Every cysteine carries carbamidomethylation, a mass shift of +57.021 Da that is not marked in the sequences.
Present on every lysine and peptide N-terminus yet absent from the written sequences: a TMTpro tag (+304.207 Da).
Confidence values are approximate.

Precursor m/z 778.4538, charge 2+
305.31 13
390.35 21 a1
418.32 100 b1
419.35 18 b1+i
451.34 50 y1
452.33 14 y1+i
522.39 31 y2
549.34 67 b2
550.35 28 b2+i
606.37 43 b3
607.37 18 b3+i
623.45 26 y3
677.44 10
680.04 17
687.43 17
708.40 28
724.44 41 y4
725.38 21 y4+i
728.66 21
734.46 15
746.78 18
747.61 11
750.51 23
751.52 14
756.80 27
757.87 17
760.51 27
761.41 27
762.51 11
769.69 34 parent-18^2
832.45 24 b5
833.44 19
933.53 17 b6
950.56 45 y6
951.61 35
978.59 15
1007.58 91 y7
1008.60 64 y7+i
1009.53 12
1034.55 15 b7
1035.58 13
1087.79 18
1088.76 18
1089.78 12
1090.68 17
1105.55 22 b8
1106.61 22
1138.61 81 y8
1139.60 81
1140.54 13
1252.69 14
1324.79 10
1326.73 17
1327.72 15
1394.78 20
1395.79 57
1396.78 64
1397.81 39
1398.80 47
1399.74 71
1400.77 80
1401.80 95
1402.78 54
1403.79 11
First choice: LMGPETTAK (secure, 99%)
Modifications: only the fixed ones
Calculated mass: 1554.8937 Da
Matched intensity: 43%
Bonds covered: 7 of 8
From protein: Glycogen debranching enzyme (AGL, P35573)
Protein positions: 1468-1476
Measured neutral mass: 1554.893 Da
Residues the ladder does not order: P4-E5

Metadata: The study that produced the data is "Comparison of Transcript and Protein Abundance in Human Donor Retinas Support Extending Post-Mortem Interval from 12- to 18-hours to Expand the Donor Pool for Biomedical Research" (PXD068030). The specimen is from Homo sapiens. Conditions of this sample: material: retina (macular punch inferior to fovea); mixed in multiplex: post-mortem interval 12 h and 18 h, 7 donors; fraction: high pH fraction 28% acetonitrile. The enzyme used for digestion was trypsin. Instrument and fragmentation method: Orbitrap Eclipse, CID. The fragment scans are low resolution (about ±0.5 m/z).